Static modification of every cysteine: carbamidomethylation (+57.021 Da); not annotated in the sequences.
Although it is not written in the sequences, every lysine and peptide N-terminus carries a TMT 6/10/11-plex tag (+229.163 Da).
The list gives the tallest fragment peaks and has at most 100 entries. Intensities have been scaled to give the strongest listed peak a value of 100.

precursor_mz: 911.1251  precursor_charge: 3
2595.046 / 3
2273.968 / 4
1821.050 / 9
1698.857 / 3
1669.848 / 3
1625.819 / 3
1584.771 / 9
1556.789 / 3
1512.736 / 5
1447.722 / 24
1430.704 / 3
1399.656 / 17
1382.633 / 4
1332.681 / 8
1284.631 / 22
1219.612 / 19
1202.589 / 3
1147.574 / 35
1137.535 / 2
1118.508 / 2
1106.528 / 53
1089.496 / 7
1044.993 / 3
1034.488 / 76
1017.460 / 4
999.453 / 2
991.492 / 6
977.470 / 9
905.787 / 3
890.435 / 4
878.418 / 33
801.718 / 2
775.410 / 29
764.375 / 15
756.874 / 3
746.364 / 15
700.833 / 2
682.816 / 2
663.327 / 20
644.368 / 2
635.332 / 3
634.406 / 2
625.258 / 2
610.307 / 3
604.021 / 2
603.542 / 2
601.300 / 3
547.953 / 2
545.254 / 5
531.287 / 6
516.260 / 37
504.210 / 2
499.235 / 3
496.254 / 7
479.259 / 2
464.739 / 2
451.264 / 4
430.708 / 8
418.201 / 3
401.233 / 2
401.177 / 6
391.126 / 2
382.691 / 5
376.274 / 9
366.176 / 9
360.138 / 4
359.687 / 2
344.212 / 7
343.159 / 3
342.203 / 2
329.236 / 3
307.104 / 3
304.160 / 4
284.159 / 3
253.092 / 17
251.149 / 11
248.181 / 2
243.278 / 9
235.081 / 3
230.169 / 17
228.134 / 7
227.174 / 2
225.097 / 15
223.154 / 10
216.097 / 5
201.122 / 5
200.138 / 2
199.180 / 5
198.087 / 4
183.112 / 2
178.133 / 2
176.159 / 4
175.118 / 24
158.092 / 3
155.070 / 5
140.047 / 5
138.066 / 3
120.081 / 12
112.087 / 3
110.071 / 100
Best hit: NGDFTNLDLIDHLGSDMLLNER
Est. probability: 99%
Chemical formula: C114[13C]4H188N31[15N]O40S | Precursor mass error: +1.8 ppm | Matched intensity: 82% | Bonds covered: 21 of 21 | Protein's organism: Nematostella vectensis | Neutral mass: 2730.353 Da | Order not shown by the fragments: none
Explained peaks:
110.07 → imm. H
112.09 → imm. R-NH3
120.08 → imm. F
158.09 → y1-NH3
175.12 → y1
198.09 → int. TN-H2O
199.18 → int. LI-CO
200.14 → int. NL-CO
216.10 → int. TN
223.15 → int. HL-CO
225.10 → int. DH-CO
227.17 → int. LI
228.13 → int. NL
230.17 → intact tag
251.15 → int. HL
253.09 → int. DH
304.16 → y2
342.20 → int. LDL
343.16 → int. NLD
344.21 → b1
366.18 → int. IDH
391.13 → int. GSDM
401.18 → y3-NH3
401.23 → b2
418.20 → y3
479.26 → int. LIDH
499.24 → b3-NH3
516.26 → b3
531.29 → y4
635.33 → a4
644.37 → y5
663.33 → b4
746.36 → b5-H2O
756.87 → y13^2
764.38 → b5
775.41 → y6
878.42 → b6
890.44 → y7
977.47 → y8
991.49 → b7
1017.46 → y9-NH3
1034.49 → y9
1089.50 → b8-NH3
1106.53 → b8
1147.57 → y10
1202.59 → b9-NH3
1219.61 → b9
1284.63 → y11
1382.63 → y12-NH3
1399.66 → y12
1430.70 → b11-NH3
1447.72 → b11
1512.74 → y13
1556.79 → a12
1584.77 → b12
1625.82 → y14

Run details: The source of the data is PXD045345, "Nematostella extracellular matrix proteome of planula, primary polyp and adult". Organism of origin: Nematostella vectensis. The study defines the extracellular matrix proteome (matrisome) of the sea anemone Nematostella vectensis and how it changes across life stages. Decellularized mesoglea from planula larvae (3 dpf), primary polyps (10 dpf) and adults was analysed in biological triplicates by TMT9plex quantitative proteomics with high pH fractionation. For digestion, trypsin was used. Analysis was carried out on Q Exactive.